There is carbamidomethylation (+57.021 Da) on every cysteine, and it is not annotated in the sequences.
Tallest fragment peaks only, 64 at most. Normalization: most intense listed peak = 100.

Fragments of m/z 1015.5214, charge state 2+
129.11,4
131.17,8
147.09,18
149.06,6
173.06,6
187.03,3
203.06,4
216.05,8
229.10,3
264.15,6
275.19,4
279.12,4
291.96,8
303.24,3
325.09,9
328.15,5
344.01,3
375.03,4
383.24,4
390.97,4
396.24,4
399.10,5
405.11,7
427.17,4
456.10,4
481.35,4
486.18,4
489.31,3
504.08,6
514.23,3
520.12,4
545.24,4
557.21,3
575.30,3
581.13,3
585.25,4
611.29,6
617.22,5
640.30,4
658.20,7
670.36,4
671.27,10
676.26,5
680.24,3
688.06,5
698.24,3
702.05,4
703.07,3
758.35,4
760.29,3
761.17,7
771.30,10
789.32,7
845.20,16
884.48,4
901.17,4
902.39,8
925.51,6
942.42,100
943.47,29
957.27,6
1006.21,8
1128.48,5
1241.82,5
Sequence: TALCTELLWPSSPASLQR
Posterior probability: 98%
Modified residues: only the fixed ones
Elemental formula: C89H144N24O28S
Theoretical neutral mass: 2029.0303 Da
Share of listed intensity explained: 52%
Bonds covered: 9 of 17
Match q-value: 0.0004
Source protein: Ankyrin repeat domain 50 (Ankrd50, F7BE84)
Organism: Mus musculus
Stretches of unproven order: T1-A2, L3-E6, P13-L16, Q17-R18
Explained peaks: 942.42 = y9; 943.47 = y9 iso1; 845.20 = y8; 771.30 = b7-H2O; 671.27 = y6; 902.39 = b8; 1006.21 = prec-H2O²⁺; 789.32 = b7; 658.20 = b6-H2O; 925.51 = y9-NH3; 173.06 = b2; 399.10 = y3-NH3; 1128.48 = y10; 676.26 = b6; 758.35 = y7; 884.48 = b8-H2O; 486.18 = y4-NH3; 557.21 = y5-NH3; 303.24 = y2

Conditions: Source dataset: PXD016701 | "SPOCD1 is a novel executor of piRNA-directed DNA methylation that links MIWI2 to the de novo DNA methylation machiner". The material is from Mus musculus. The sample: material: foetal testis; time: embryonic day 16.5; genotype: Spocd1 HA-tagged (Spocd1HA/+); treatment: benzonase; extract: anti-HA immunoprecipitation. Proteins were proteolysed with trypsin. Precursors were fragmented using HCD; instrument: Orbitrap Fusion Lumos. Low-resolution MS/MS; allow 0.5 m/z on fragment masses.